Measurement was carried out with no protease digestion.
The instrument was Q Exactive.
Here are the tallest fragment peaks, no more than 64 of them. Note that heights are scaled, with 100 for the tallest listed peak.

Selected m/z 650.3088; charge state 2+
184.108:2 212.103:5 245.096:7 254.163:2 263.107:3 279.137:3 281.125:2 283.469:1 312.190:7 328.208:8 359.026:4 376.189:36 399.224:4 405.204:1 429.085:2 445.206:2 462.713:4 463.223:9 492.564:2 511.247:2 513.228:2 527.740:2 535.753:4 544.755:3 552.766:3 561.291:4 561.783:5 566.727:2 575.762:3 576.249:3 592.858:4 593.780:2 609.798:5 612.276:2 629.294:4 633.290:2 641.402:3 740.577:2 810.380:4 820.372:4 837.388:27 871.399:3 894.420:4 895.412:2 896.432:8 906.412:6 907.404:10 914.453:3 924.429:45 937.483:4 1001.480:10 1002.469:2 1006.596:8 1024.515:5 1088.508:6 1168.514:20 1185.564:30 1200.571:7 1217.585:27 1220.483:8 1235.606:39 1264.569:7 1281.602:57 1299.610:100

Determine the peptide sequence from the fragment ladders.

From precursor m/z 650.3088 and charge 2+, the neutral mass comes to 1298.603 Da.

y ions read from the C-terminal end; the starting point is water plus a proton (19.018):
y2 279.137: +260.119 = a gap consistent with L/I + M(+15.99), or P + Y
y3 376.189: +97.052 = P
y4 463.223: +87.034 = S
y(n) 914.453: +451.230 = an unread stretch
y(n) 1001.480: +87.027 = S
y(n) 1088.508: +87.028 = S
y(n) 1185.564: +97.056 = P
Mass difference, last y ion to MH+: 114.05 = N

From a start of one proton (1.007), the b ions read from the N-terminal end:
b2 212.103: +211.096 = a gap consistent with N + P
b(n) 629.294: +417.191 = an unread stretch
b(n) 837.388: +208.094 = a gap consistent with A + H
b(n) 924.429: +87.041 = S
b(n) 1168.514: +244.085 = a gap consistent with D + E, or M(+15.99) + P
Last b ion to MH+ minus water: 113.09 = L/I

Across the two ladders, b 629.294 to the complement of y 914.453: 243.13 = a gap consistent with D + K, or R + S
Across the two ladders, b 1168.514 to the complement of y 279.137: 147.03 = M(+15.99)

Combined: NPSS{243.13}{208.094}SPM(ox)L. These steps give only the mass of each gap. L = Leu or Ile.

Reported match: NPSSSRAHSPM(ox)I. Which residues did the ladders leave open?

SR weighs 243.133, for the gap of 243.13.
AH weighs 208.096, for the gap of 208.094.
The whole peptide comes to 1298.604 Da, against 1298.603 measured.

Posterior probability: 99%
Peak annotations: 1299.610 is parent; 924.429 is b9; 376.189 is y3; 1185.564 is y11; 837.388 is b8; 1168.514 is b11; 907.404 is b9-NH3; 1001.480 is y9; 463.223 is y4; 896.432 is y8-H2O; 245.096 is int(PM(ox)); 312.190 is y3-CH4SO; 1088.508 is y10; 906.412 is b9-H2O; 212.103 is b2; 1024.515 is y10-CH4SO; 399.224 is y4-CH4SO; 629.294 is b6; 810.380 is y7-NH3; 820.372 is b8-NH3; 937.483 is y9-CH4SO; 535.753 is y10-H2O++; 462.713 is b9++; 544.755 is y10++; 576.249 is b11-NH3++; 279.137 is y2; 575.762 is b11-H2O++; 914.453 is y8; 281.125 is b3-H2O; 612.276 is b6-NH3; 511.247 is b10++; 184.108 is a2; 445.206 is y4-H2O; 405.204 is y7-H2O++